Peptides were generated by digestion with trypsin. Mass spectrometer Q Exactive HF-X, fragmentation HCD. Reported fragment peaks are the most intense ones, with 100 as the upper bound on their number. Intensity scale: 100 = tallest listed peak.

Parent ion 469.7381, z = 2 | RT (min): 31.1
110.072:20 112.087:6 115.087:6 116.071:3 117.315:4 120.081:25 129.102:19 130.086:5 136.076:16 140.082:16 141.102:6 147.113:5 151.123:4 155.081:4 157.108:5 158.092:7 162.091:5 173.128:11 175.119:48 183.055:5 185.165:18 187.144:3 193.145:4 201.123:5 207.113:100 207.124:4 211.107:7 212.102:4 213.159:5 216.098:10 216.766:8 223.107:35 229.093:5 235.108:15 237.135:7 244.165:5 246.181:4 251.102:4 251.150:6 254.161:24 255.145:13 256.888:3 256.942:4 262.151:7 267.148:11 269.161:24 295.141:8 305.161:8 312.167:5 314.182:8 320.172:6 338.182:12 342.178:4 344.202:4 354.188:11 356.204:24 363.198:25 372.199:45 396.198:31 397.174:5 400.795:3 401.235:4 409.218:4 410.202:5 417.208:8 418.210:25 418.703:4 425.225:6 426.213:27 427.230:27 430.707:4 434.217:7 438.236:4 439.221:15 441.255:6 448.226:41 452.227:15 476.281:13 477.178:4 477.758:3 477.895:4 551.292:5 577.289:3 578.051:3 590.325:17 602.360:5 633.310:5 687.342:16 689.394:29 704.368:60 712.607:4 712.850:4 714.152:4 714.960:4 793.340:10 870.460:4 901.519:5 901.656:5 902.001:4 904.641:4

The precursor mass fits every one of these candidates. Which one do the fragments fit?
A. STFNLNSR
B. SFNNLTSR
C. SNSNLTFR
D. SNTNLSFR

B, namely SFNNLTSR. The number of matched b and y ions is 2 for A, 7 for B, 1 for C and 2 for D.

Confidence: very high
Ion assignments: immonium R-NH3 at 112.087; immonium F at 120.081; y1-H2O at 157.108; y1-NH3 at 158.092; y1 at 175.119; a2 at 207.113; b2 at 235.108; y2 at 262.151; int NNL at 342.178; y3 at 363.198; y4 at 476.281; y5 at 590.325; y6-NH3 at 687.342; y6 at 704.368